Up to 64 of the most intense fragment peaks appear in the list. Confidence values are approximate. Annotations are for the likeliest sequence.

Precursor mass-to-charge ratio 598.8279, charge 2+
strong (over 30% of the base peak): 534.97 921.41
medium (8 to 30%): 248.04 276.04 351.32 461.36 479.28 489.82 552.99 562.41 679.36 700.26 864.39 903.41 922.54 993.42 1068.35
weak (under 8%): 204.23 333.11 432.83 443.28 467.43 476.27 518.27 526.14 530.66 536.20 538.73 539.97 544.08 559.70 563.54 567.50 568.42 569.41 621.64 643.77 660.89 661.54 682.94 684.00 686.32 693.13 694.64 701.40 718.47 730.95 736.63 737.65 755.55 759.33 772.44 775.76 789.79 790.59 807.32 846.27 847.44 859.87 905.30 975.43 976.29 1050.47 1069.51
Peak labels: 351.32 (y3); 479.28 (y4); 679.36 (y6); 807.32 (y7); 864.39 (y8); 921.41 (y9); 461.36 (y9++); 1068.35 (y10); 534.97 (y10++); 276.04 (b2); 518.27 (b5); 846.27 (b8); 993.42 (b9); 847.44 (y8-NH3); 903.41 (y9-H2O); 700.26 (b7-H2O); 975.43 (b9-H2O); 248.04 (a2); 922.54 (y9 13C); 976.29 (b9-H2O 13C); 1069.51 (y10 13C)
Assignment: [Carbamidomethyl]-AFGGQSLKFGK
Match confidence: good
Competing matches: -
Modified residues: carbamidomethylation on the N-terminus
Precursor mass error: +5.3 ppm
Share of listed intensity explained: 63%
Bonds covered: 8 of 10
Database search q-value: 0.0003
From protein: Succinate dehydrogenase [ubiquinone] flavoprotein subunit, mitochondrial (Sdha, Q8K2B3)
Residues the ladder does not order: S6-L7, G10-K11

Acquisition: This sample is of Mus musculus origin. Recorded for this sample: material: heart ventricle lysate. Proteolysis: trypsin. MS2 spectra: CID, acquired on LTQ Orbitrap Discovery. MS2 resolution: low (0.5 m/z tolerance).